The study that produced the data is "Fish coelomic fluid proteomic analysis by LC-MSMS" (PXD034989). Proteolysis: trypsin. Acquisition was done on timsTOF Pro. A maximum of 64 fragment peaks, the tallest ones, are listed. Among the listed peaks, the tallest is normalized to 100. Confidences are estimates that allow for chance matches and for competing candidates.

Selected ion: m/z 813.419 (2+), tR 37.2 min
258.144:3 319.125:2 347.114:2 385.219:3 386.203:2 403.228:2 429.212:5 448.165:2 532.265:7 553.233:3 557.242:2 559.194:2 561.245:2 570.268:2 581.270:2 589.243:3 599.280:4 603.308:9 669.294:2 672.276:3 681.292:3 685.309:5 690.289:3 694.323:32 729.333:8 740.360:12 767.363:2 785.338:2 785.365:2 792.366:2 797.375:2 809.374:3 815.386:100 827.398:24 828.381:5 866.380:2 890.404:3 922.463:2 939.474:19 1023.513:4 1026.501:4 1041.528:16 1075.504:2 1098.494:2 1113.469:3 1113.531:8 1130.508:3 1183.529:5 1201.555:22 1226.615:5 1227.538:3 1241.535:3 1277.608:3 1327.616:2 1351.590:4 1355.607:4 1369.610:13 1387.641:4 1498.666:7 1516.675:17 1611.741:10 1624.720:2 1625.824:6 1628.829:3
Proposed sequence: GGSVVLSSPLPSC(+57.02)HTK [fairly confident]
Modifications: carbamidomethylation on C13; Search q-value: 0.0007; Measured neutral mass: 1624.823 Da
Annotated peaks: 939.474: y8, 740.360: b15²⁺, 729.333: y6, 1113.531: y10, 1625.824: parent, 1226.615: y11, 1026.501: y9, 385.219: y3